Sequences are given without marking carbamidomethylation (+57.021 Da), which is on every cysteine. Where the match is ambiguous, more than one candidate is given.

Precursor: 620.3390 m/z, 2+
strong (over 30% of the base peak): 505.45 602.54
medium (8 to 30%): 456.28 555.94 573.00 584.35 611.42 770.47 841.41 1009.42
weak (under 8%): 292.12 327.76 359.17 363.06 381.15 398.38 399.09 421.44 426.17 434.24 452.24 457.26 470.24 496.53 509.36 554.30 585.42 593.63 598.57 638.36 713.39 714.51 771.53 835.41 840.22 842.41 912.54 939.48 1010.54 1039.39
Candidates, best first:
- (ac)-STPAAGEKPALR, almost certain
Modifications: acetylation on the N-terminus
Formula: C53H90N16O18
Theoretical neutral mass: 1238.6619 Da
Mass error: +1.2 ppm
Intensity explained: 76%
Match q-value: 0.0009
Neutral mass: 1238.663 Da
Order not fixed by the main ion series: A10-R12
Explained peaks: 359.17 = y3; 381.15 = b4-H2O; 399.09 = b4; 421.44 = y8++; 452.24 = b5-H2O; 456.28 = y4; 457.26 = y4 isotope; 470.24 = b5; 505.45 = y10++; 555.94 = y11++; 584.35 = y5; 585.42 = y5 isotope; 611.42 = parent-H2O++; 713.39 = y6; 714.51 = y6 isotope; 770.47 = y7; 771.53 = y7 isotope; 841.41 = y8; 842.41 = y8 isotope; 912.54 = y9; 1009.42 = y10; 1010.54 = y10 isotope

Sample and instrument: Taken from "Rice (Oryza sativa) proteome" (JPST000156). Taxonomy: Oryza sativa. Enzymatic digestion was performed using trypsin. The instrument in this experiment was LTQ Orbitrap. Fragment tolerance: 0.5 m/z.